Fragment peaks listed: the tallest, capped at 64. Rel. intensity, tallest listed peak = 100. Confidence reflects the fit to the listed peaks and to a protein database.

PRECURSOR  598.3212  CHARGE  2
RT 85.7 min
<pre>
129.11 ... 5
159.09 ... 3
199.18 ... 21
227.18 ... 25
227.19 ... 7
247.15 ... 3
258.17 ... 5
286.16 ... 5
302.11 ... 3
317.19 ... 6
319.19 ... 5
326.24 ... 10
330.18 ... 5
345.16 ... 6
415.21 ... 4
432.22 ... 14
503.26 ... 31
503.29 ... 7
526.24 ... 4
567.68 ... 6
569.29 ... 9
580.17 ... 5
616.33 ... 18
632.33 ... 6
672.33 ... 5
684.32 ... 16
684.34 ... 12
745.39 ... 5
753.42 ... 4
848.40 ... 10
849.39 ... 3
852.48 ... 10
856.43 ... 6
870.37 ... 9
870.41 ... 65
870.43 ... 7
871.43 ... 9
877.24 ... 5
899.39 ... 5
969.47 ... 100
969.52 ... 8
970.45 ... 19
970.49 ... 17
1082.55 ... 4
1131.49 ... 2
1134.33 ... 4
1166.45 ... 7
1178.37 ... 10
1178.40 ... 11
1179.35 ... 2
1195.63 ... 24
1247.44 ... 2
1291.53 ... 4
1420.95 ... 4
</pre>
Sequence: LIVWDSYTAK (confident)
Chemical formula: C57H86N12O16
Calculated mass: 1194.6285 Da
Explained intensity: 46%
Cleavages seen: 5 of 9
Protein match: Heterotrimeric guanine nucleotide-binding protein beta subunit (D915_006172, A0A2H1C5U3)
Position in protein: 108-117
Taxon: Fasciola hepatica
Observed mass: 1194.628 Da
Order taken from the database: S6-K10
Assigned peaks: a2 199.18; b2 227.18; WD internal 302.11; b3 326.24; y5 569.29; y6 684.32; y7 870.41; y8 969.47; y9 1082.55; prec 1195.63

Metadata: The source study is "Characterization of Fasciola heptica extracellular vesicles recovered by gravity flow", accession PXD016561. Species of origin: Fasciola hepatica. The protease used was trypsin.